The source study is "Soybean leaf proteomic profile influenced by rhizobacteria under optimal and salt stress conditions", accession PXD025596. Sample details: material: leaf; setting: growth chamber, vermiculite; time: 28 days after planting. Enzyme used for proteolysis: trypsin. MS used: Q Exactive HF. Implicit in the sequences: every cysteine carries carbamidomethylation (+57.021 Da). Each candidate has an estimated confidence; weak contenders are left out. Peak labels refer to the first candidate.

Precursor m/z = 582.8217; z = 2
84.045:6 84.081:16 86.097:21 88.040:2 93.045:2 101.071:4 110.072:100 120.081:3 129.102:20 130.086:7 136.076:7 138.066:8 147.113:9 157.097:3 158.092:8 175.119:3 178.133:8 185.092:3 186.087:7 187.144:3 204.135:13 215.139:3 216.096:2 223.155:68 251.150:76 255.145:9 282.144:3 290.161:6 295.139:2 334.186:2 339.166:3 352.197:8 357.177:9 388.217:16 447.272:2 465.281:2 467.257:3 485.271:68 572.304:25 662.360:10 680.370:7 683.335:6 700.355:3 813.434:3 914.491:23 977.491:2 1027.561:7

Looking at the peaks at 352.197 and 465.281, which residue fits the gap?
The residue mass of leucine or isoleucine (L/I) is 113.084, which matches the gap of 113.084.

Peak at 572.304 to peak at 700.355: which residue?
Observed difference: 128.051. Matching residue: glutamine (Q). Residue mass: 128.059.

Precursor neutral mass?
Multiplying (m/z − 1.00728) by 2 gives a neutral mass of 1163.629 Da.

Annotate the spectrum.
84.045 imm Q-NH3 | 84.081 imm K-NH3 | 86.097 imm L/I | 101.071 imm Q | 110.072 imm H | 129.102 y1-H2O | 130.086 y1-NH3 | 147.113 y1 | 157.097 int. SP-CO | 185.092 int. SP | 187.144 int. LT-CO | 204.135 y2 | 215.139 int. LT | 216.096 int. QS | 223.155 a2 | 251.150 b2 | 282.144 int. SPP | 334.186 b3-H2O | 339.166 int. PPSG | 352.197 b3 | 388.217 y4 | 447.272 b4-H2O | 465.281 b4 | 467.257 y5-H2O | 485.271 y5 | 572.304 y6 | 662.360 b6-H2O | 680.370 b6 | 683.335 y7-NH3 | 700.355 y7 | 813.434 y8 | 914.491 y9

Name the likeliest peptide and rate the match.
HLTIQSPPSGK 99%

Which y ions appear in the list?
y1, y2, y4, y5, y6, y7, y8 and y9.

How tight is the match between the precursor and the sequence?
-0.9 ppm, based on a calculated m/z of 582.8222.